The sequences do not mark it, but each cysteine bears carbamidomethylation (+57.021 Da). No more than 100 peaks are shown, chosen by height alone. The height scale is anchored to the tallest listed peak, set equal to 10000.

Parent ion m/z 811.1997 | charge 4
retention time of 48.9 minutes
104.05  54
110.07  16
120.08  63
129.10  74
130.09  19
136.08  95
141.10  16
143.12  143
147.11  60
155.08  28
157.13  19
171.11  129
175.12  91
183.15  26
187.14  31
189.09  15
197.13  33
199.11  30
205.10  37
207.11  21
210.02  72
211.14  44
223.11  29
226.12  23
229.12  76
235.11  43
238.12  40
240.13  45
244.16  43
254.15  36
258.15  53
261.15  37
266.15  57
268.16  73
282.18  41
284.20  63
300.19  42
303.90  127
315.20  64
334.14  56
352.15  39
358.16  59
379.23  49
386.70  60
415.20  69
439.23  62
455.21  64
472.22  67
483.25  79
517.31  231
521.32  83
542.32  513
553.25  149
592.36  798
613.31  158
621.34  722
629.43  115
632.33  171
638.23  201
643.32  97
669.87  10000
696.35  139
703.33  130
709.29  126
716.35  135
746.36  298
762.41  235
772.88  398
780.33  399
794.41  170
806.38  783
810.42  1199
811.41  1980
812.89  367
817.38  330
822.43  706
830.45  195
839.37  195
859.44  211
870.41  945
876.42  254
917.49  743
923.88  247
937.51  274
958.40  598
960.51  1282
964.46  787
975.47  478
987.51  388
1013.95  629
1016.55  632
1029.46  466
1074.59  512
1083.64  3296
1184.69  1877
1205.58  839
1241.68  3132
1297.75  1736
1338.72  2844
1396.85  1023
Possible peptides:
- GIMTSYVEKPTPAQAASLVLTPEEVLQLKK (60%)
Measured neutral mass: 3240.770 Da
Labelled peaks: M immonium 104.05; y1-18 129.10; y1-17 130.09; Y immonium 136.08; a2 143.12; y1 147.11; b2 171.11; SLV-18 internal 282.18; SLV internal 300.19; TSY-18 internal 334.14; TSY internal 352.15; EEV internal 358.16; PAQAA internal 439.23; PEEV internal 455.21; b5-18 472.22; y9(2+) 542.32; y5 629.43; y9 1083.64; y10 1184.69; y12 1396.85

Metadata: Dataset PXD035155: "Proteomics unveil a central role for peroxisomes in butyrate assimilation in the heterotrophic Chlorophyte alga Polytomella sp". The sample derives from Polytomella sp. SAG 198.80. Recorded for this sample: strain: SAG 198.80; material: cells; medium: HAP medium with acetate (1 gC/L); time: exponential growth phase. Protease for the digest: trypsin. Data acquired on Q Exactive HF.